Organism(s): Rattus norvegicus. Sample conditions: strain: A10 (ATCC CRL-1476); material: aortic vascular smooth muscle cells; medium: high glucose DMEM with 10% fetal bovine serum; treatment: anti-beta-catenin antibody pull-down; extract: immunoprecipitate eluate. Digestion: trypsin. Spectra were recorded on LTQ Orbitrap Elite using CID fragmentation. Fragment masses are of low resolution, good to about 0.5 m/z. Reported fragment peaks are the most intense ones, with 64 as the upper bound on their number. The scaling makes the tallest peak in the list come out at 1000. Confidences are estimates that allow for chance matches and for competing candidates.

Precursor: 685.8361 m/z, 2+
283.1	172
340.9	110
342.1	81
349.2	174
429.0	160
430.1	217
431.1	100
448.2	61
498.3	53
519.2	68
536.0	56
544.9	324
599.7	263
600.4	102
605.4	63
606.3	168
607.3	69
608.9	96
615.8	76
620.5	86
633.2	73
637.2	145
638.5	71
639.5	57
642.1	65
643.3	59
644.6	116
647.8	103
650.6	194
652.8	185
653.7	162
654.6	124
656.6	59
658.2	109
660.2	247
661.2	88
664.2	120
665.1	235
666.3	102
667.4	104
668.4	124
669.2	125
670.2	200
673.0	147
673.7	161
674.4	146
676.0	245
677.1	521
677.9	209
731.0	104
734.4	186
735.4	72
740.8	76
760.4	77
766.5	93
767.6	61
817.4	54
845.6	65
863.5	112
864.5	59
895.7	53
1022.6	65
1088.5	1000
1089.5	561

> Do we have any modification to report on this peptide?
None.

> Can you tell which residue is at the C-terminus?
It is arginine (R).

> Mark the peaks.
1088.5 y10
1089.5 y10 M+1
677.1 precursor-H2O^2+
544.9 y10^2+
734.4 y7
349.2 y3
283.1 b3
606.3 y6
637.2 b6 or y12^2+
863.5 y8
608.9 y11^2+
735.4 y7 M+1
607.3 y6 M+1
519.2 y5
1022.6 b10
448.2 y4
864.5 y8 M+1

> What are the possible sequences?
- PGQPQEQSAVSSR (confidence 0.99)

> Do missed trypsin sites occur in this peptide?
Count: 0.

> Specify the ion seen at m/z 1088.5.
Ion: y10. m/z: 1088.5. Corresponds to the last 10 residues (PQEQSAVSSR), charge 1+.

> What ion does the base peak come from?
You are looking at y10 at m/z 1088.5, which corresponds to the last 10 residues (PQEQSAVSSR), charge 1+.

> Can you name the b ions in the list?
b3 and b10.